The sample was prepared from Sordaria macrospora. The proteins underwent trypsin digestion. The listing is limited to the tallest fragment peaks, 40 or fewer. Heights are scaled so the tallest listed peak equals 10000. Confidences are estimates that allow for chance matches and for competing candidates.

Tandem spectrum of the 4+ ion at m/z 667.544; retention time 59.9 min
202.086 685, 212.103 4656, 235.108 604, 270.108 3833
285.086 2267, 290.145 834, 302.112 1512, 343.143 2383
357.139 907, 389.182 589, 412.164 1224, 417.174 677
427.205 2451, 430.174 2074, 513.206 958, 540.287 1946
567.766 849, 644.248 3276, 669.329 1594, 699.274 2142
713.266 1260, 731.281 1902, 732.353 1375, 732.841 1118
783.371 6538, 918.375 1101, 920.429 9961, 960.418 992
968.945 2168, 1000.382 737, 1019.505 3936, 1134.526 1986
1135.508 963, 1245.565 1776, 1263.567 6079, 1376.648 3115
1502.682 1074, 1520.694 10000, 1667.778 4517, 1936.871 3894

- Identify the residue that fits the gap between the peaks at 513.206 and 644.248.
  A gap of 131.042 fits methionine (M), residue mass 131.040.

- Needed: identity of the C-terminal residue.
  Arginine, written R.

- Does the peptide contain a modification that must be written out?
  Negative.

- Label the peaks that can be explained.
  y13 at 1520.694 | y7 at 920.429 | y6 at 783.371 | y10 at 1263.567 | PN internal at 212.103 | y14 at 1667.778 | y8 at 1019.505 | y17 at 1936.871 | PGD internal at 270.108 | b5 at 644.248 | y11 at 1376.648 | y3 at 427.205 | PNM internal at 343.143 | y17 2+ at 968.945 | PNMS internal at 430.174 | y9 at 1134.526 | y4 at 540.287 | b6 at 731.281 | y10-H2O at 1245.565 | y5 at 669.329 | b2 at 302.112 | y12 2+ at 732.353 | b6-H2O at 713.266 | y13-H2O at 1502.682 | y17-NH3 2+ at 960.418 | b4 at 513.206 | SPGD internal at 357.139 | y9 2+ at 567.766 | y2 at 290.145 | b9 at 1000.382 | PGDF internal at 417.174

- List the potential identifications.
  {"WDPNMSPGDFGSLEDVHNEIHDR": 0.99}

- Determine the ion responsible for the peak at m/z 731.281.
  At m/z 731.281: b6, corresponding to the first 6 residues (WDPNMS), charge 1+.

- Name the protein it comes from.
  tyrosinase (SMACR_01459, A0A8S8ZTB1), residues 335 to 357.

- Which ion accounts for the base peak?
  At m/z 1520.694 the ion is y13, which denotes the last 13 residues (GSLEDVHNEIHDR), charge 1+.

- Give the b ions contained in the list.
  b2, b4, b5, b6 and b9.